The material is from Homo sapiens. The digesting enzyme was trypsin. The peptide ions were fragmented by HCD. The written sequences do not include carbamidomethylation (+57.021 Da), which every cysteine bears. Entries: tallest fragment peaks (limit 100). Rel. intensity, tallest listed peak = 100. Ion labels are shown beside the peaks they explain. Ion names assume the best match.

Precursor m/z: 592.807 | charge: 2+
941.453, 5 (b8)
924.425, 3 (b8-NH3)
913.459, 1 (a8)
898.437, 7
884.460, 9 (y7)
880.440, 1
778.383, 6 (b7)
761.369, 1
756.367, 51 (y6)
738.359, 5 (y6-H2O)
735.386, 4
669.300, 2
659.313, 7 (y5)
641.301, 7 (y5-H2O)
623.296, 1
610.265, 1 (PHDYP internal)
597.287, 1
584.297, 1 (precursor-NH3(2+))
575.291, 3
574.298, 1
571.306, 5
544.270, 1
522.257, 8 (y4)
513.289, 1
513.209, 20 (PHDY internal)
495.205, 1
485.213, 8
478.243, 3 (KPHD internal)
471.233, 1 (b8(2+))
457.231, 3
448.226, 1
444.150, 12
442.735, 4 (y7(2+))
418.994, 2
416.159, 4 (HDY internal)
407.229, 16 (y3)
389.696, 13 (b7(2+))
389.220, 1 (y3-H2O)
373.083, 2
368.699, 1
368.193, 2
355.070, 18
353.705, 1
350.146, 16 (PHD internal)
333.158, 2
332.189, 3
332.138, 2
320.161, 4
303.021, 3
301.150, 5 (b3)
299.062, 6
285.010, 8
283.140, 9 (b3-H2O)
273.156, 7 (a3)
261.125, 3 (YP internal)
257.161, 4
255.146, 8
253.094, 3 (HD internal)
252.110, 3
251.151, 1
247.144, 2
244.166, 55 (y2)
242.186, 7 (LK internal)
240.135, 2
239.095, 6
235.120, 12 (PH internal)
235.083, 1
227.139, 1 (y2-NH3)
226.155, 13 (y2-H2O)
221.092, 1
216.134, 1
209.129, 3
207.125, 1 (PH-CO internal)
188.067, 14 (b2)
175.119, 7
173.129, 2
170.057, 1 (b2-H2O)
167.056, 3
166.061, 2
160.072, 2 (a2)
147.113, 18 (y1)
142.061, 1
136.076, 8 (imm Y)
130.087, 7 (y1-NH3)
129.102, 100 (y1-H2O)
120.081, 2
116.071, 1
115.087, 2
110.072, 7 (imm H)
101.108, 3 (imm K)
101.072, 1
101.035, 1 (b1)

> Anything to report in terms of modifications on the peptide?
Yes. Modification entry: carbamylation on the N-terminus.

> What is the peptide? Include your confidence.
(carb)-GSLKPHDYPK - almost certain, 99%

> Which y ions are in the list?
y1, y2, y3, y4, y5, y6 and y7.